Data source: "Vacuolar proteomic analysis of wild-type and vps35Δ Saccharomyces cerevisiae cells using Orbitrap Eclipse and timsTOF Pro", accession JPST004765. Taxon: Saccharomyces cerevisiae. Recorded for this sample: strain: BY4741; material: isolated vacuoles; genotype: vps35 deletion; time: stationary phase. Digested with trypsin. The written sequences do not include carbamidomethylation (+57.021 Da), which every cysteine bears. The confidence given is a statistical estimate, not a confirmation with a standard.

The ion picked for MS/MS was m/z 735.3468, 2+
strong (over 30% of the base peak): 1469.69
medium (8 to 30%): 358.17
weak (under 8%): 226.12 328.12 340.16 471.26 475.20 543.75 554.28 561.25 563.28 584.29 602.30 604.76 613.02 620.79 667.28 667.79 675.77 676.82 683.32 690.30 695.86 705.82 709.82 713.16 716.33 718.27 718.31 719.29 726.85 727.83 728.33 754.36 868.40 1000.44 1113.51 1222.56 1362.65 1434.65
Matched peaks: y4 = 554.28, y5 +E = 683.32, y6 +A = 754.36, y7 +N = 868.40, y10²⁺ +QIM = 620.79, b3 +TQQ = 358.17, b4 +I = 471.26, b5 +M = 602.30, b6 +N = 716.33, y10-H2O = 1222.56, b3-H2O = 340.16, b5-H2O = 584.29, p-NH3²⁺ = 726.85, p = 1469.69
Best hit: TQQIMNAENQHR 99%
Modifications: none | Share of listed intensity explained: 75% | Cleavages seen: 7 of 11 | Measured neutral mass: 1468.679 Da